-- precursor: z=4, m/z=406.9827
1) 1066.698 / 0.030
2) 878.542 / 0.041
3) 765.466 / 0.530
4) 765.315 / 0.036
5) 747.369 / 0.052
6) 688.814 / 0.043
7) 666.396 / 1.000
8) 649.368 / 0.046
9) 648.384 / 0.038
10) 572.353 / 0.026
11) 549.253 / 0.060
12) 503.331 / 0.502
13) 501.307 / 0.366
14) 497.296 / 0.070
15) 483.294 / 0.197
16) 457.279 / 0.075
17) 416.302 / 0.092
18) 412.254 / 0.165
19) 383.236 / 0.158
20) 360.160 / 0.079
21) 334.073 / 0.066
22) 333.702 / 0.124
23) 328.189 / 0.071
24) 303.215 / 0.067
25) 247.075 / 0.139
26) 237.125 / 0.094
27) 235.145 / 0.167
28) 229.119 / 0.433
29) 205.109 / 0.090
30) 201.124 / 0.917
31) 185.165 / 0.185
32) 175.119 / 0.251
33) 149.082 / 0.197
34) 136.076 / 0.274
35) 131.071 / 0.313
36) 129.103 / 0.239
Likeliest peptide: KTVTAMDIVYSLKR
How sure: 0.99
Calculated mass: 1623.9018 Da
Precursor error: -0.1 ppm
Species: Plasmodium falciparum
Marked peaks:
mz,ion
136.076,immonium Y
175.119,y1
201.124,internal-TV
229.119,internal-DI
247.075,internal-MD
303.215,y2
328.189,internal-DIV
333.702,y5++
360.160,internal-MDI
383.236,y6++
412.254,b4-H2O
416.302,y3
483.294,b5-H2O
497.296,y8++
501.307,b5
503.331,y4
648.384,y5-H2O
649.368,y5-NH3
666.396,y5
747.369,b7
765.466,y6
878.542,y7

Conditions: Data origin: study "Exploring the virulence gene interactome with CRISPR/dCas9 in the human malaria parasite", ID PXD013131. Species of origin: Plasmodium falciparum 3D7. Recorded for this sample: strain: 3D7. The digesting enzyme was trypsin. The spectra come from Q Exactive HF-X, and fragmentation was by HCD.